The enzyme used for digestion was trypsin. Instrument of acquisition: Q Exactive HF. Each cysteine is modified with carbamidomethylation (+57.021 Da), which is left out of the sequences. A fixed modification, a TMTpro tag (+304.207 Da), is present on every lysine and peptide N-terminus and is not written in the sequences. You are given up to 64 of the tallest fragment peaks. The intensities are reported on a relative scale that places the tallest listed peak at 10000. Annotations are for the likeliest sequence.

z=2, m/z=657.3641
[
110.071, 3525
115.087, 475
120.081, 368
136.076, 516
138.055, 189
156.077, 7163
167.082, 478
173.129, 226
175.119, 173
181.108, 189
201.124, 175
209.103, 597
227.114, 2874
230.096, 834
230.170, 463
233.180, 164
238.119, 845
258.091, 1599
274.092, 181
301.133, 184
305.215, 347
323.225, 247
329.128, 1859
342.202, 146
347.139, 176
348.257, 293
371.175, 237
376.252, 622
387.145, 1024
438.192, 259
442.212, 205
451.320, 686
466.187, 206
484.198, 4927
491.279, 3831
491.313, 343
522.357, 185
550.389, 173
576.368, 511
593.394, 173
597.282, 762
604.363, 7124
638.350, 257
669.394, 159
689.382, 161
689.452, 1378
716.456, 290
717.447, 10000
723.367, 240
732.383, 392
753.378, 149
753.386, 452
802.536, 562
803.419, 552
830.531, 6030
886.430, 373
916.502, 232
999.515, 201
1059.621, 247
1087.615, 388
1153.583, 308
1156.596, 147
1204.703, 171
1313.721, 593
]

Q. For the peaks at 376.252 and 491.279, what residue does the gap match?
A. A gap of 115.027 fits aspartate (D), residue mass 115.027.

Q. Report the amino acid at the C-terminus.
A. Histidine (H).

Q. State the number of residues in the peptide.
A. 9 residues in total.

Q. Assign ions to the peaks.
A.
- y1, 156.08
- y2, 227.11
- y3, 387.15
- y4, 484.20
- y5, 597.28
- b1, 376.25
- b2, 491.28
- b3, 604.36
- b4, 717.45
- b5, 830.53
- b7, 1087.62
- y2-H2O, 209.10
- y4-H2O, 466.19
- a1, 348.26
- a3, 576.37
- a4, 689.45
- a5, 802.54
- a7, 1059.62
- precursor, 1313.72
- int. PC-CO, 230.10
- int. PC, 258.09
- int. PCA, 329.13
- int. DLI, 342.20
- int. LPC, 371.18
- int. LPCA, 442.21
- imm H, 110.07
- cleaved tag, 305.22

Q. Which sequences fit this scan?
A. ADLILPCAH - near certain

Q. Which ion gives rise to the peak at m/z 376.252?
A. m/z 376.252 is b1: the first residue (A), charge 1+.